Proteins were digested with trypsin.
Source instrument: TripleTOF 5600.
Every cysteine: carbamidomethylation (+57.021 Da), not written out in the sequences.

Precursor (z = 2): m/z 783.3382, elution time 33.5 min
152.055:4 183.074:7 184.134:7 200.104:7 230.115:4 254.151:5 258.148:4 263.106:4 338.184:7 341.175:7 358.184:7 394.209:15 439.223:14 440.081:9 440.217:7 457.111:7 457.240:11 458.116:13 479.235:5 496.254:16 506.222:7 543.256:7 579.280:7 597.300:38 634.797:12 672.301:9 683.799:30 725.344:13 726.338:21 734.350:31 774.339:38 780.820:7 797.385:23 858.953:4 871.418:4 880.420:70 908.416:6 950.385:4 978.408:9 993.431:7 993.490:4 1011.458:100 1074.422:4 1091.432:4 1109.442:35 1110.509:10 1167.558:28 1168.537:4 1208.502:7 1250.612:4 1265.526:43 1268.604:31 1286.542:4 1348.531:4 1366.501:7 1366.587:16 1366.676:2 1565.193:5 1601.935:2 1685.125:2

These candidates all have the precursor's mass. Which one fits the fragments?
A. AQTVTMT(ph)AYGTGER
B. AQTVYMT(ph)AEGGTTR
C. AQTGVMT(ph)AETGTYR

Answer: C

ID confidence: very strong, 99%
Assigned peaks:
183.074: b2-17
200.104: b2
230.115: internal QT
258.148: internal TGV
338.184: y2
439.223: y3
440.217: b5-17
457.240: b5
496.254: y4
506.222: y9-98^2
579.280: y5-18
597.300: y5
634.797: y12-98^2
683.799: y12^2
726.338: y6
734.350: p-98^2
774.339: p-18^2
797.385: y7
880.420: y8-98
978.408: y8
1011.458: y9-98
1091.432: y9-18
1109.442: y9
1110.509: y10-98
1167.558: y11-98
1208.502: y10
1265.526: y11
1268.604: y12-98
1366.587: y12